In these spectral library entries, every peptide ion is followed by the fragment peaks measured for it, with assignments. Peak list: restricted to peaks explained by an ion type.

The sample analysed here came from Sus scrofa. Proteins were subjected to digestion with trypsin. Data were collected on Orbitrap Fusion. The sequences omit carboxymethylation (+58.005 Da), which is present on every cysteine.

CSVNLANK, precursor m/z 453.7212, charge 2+
129.102 511 y1-H2O
130.086 149 y1-NH3
134.027 605 a1
147.113 240 y1
200.139 265 internal NL-CO
214.118 165 internal VN
221.059 840 a2
228.134 238 internal NL
231.043 496 b2-H2O
244.129 175 y2-NH3
249.054 498 b2
261.156 577 y2
299.172 145 internal NLA
330.112 213 b3-H2O
332.193 654 y3
445.277 381 y4
542.294 264 y5-NH3
559.320 999 y5
658.388 629 y6
745.419 228 y7
Certainty: firm

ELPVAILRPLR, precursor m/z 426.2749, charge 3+
169.133 172 internal PV-CO
175.119 68 y1
197.129 219 internal PV
215.139 278 a2
225.124 28 b2-H2O
243.134 29 b2
268.166 36 internal PVA
327.725 18 y5^2
345.566 335 y9^3
381.249 19 internal LPVA
384.267 34 y6^2
385.257 40 y3
419.785 488 y7^2
469.319 411 y8^2
509.334 38 y9-NH3^2
517.846 999 y9^2
524.330 14 y4-NH3
637.415 40 y5-NH3
750.501 24 y6-NH3
821.535 62 y7-NH3
838.558 20 y7
920.597 17 y8-NH3
Certainty: firm

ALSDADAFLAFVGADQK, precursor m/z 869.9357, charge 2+
157.134 287 a2
389.133 210 internal SDAD
518.260 857 y5
617.325 403 y6
764.399 483 y7
773.347 245 b8-H2O
835.434 999 y8
904.457 298 b9
948.514 910 y9
1095.584 820 y10
1166.622 329 y11
1281.647 491 y12
1352.708 238 y13
Certainty: firm